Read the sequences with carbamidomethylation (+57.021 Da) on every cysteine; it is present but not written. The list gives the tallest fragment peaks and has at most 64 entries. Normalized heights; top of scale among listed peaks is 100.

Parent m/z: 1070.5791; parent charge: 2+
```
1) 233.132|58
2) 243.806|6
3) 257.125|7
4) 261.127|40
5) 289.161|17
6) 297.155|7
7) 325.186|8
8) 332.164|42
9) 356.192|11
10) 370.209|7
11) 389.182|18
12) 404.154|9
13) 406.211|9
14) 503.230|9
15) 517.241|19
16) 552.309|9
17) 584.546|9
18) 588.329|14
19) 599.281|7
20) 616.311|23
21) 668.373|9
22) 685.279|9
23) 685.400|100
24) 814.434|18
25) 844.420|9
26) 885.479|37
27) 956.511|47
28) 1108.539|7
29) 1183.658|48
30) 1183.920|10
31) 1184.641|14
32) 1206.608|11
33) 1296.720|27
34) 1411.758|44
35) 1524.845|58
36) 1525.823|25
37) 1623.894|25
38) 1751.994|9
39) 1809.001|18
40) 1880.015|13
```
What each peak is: y2 289.161 | y5 685.400 | y6 814.434 | y7 885.479 | y8 956.511 | y10 1183.658 | y11 1296.720 | y12 1411.758 | y13 1524.845 | y14 1623.894 | y15 1751.994 | y16 1809.001 | y17 1880.015 | b2 261.127 | b3 332.164 | b4 389.182 | b5 517.241 | b6 616.311 | b8 844.420 | b11 1184.641 | y5-NH3 668.373 | b4-CH4SO 325.186 | b6-CH4SO 552.309 | b6-NH3 599.281 | a2 233.132 | internal AGQ 257.125 | internal AGQV 356.192 | internal IAGQ 370.209
Peptide call: M[Oxidation]IAGQVLDINLAAEPK[Lactyl]VNR
Estimated confidence: 75%
Runners-up: something unlisted [25%]
Observed mass: 2139.144 Da

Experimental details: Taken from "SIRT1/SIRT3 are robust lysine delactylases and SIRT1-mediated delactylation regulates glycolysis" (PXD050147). This one is from Homo sapiens. The sample: strain: HepG2; material: cells; health: hepatoblastoma; genotype: SIRT1 knockout; extract: lysine lactylation peptide enrichment (pan anti-Kla). Digestion was done with trypsin. MS instrument: Q Exactive HF | fragmentation: HCD.